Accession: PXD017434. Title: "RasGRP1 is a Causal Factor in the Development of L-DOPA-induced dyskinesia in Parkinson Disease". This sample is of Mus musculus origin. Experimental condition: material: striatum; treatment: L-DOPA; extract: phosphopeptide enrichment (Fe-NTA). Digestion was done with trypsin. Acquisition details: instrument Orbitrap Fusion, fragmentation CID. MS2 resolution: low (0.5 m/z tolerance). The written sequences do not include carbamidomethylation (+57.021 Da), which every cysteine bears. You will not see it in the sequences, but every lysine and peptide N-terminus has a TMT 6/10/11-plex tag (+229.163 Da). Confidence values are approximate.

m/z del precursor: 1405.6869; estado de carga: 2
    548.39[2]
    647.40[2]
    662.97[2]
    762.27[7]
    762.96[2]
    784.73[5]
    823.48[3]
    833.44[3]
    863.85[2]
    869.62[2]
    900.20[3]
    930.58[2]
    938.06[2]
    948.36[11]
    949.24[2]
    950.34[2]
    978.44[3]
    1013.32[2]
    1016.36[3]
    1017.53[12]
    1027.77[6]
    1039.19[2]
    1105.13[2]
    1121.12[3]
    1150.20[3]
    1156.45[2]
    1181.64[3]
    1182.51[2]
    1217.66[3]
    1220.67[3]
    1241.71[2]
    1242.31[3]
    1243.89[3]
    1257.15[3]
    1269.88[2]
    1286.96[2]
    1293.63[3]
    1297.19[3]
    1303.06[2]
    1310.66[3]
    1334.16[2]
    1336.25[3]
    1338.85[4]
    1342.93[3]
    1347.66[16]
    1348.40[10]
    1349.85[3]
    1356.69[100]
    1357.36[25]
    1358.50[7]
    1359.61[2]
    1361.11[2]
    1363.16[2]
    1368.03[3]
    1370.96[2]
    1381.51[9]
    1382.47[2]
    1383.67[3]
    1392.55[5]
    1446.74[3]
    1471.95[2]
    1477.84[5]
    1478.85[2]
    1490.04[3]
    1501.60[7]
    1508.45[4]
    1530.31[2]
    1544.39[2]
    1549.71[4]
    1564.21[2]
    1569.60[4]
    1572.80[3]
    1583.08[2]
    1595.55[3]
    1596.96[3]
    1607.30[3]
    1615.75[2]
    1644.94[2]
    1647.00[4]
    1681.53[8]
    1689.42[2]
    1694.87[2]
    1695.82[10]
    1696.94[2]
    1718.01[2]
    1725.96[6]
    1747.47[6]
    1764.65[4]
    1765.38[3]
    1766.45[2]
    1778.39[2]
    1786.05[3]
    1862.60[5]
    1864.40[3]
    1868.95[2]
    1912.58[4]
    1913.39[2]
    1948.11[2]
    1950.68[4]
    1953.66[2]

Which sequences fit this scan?
FGNVDADS[Phospho]PVEETIQDHSALK
Confidence: high
Also possible: none

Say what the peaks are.
y4+ 647.40, b5+ 762.27, b6+ 833.44, b7+ 948.36, b7+ 13C 949.24, b8-H3PO4+ 1017.53, y9+ 1241.71, prec-H3PO4++ 1356.69, b12+ 1569.60, b13-H3PO4+ 1572.80, y13+ 1695.82, y13+ 13C 1696.94

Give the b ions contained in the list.
b5, b6, b7 and b12.